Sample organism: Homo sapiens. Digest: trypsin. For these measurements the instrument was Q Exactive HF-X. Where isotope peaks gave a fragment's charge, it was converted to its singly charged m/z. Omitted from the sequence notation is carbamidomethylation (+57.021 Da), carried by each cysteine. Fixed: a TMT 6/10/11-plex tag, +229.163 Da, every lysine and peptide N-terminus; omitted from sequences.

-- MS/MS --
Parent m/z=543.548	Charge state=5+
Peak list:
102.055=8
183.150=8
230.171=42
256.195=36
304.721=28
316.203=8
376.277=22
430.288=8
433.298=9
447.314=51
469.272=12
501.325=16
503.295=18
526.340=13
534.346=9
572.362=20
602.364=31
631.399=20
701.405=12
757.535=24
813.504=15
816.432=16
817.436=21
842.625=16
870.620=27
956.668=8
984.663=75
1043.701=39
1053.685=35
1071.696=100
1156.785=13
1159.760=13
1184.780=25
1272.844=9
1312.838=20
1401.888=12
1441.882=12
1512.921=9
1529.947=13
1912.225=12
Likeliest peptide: KLGINSLQELKQNIAK - confident, 99%
Elemental formula: C111[13C]16H221N27[15N]4O32
Theoretical neutral mass: 2712.7037 Da
Matched intensity: 69%
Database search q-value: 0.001
From protein: Tumor protein D52 (TPD52, P55327)
Protein positions: 110-125
Order not fixed by the main ion series: K1-G3, Q12-I14
What each peak is:
- 376.277: y1
- 447.314: y2
- 1159.760: y6
- 1272.844: y7
- 1401.888: y8
- 1529.947: y9
- 757.535: b3
- 870.620: b4
- 984.663: b5
- 1071.696: b6
- 1184.780: b7
- 1312.838: b8
- 1441.882: b9
- 1912.225: b11
- 430.288: y2-NH3
- 1512.921: y9-NH3
- 813.504: y10-NH3 2+
- 1053.685: b6-H2O
- 842.625: a4
- 956.668: a5
- 1043.701: a6
- 1156.785: a7
- 102.055: imm E
- 230.171: whole tag